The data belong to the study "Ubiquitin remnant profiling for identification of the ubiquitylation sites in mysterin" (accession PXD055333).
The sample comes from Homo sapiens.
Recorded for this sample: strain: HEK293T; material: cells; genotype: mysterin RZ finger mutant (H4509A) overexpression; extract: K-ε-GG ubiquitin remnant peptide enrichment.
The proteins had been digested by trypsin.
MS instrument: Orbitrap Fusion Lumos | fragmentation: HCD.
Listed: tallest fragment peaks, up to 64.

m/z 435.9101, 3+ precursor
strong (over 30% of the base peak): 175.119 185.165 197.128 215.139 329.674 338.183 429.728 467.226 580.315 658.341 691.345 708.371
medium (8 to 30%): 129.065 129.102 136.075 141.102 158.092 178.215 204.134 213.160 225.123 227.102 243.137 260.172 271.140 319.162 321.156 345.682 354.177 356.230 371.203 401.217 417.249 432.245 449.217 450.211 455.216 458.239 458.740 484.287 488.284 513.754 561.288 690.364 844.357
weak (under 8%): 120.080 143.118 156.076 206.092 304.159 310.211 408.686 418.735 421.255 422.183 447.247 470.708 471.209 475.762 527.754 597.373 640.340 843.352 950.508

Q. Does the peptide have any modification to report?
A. Yes, specifically a diglycine remnant of ubiquitin on K4.

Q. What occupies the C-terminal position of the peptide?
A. Arginine, R.

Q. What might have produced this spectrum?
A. EILK[GG]QIEYR
Certainty: near certain

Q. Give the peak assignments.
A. 175.119 y1+ | 338.183 y2+ | 467.226 y3+ | 580.315 y4+ | 708.371 y5+ | 950.508 y6+ | 475.762 y6++ | 243.137 b2+ | 158.092 y1-NH3+ | 321.156 y2-NH3+ | 449.217 y3-H2O+ | 690.364 y5-H2O+ | 691.345 y5-NH3+ | 345.682 y5-H2O++ | 225.123 b2-H2O+ | 215.139 a2+ | 356.230 LK[GG] internal | 371.203 K[GG]Q internal | 484.287 LK[GG]Q internal | 597.373 ILK[GG]Q internal | 136.075 imm Y

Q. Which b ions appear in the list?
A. b2.